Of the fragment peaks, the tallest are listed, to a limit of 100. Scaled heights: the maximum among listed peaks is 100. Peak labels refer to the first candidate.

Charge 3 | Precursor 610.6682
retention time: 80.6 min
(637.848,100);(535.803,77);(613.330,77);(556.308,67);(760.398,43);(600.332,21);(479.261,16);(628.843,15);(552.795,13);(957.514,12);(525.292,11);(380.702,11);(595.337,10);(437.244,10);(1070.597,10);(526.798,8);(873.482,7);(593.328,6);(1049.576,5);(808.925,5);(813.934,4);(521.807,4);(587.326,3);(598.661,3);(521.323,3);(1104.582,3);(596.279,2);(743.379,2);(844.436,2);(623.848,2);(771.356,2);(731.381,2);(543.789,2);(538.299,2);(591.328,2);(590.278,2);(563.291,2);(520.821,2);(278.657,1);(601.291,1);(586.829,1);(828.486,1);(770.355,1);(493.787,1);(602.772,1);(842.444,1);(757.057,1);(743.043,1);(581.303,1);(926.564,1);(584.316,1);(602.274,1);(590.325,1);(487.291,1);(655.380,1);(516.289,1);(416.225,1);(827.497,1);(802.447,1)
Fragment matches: 556.308 is y6; 278.657 is y6(2+); 613.330 is y7 +G; 760.398 is y8 +F; 380.702 is y8(2+); 873.482 is y9 +I; 437.244 is y9(2+); 493.787 is y10(2+) +I; 623.848 is y12(2+) +PY; 416.225 is b4; 584.316 is b6 +PA; 844.436 is b8 +PY; 957.514 is b9 +I; 479.261 is b9(2+); 1070.597 is b10 +I; 535.803 is b10(2+); 637.848 is b12(2+) +FG; 813.934 is b16(2+); 842.444 is b17(2+) +G; 538.299 is y6-H2O; 526.798 is b10-H2O(2+); 600.332 is b11-H2O(2+); 628.843 is b12-H2O(2+); 487.291 is internal PYII; 655.380 is internal PAPYII
Sequence: GTTRPAPYIIFGPPGTGK - 0.99
Modifications: none
Chemical formula: C85H132N22O23
Theoretical neutral mass: 1828.9836 Da
Intensity explained: 83%
Backbone bonds with an ion: 9 of 17
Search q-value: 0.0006
Taxon: Mus musculus
Stretches of unproven order: G1-R4, P5-A6, P7-Y8, P13-T16

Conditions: Species of origin: Mus musculus. For digestion, trypsin was used. How were the spectra acquired? On Orbitrap Fusion Lumos, using CID.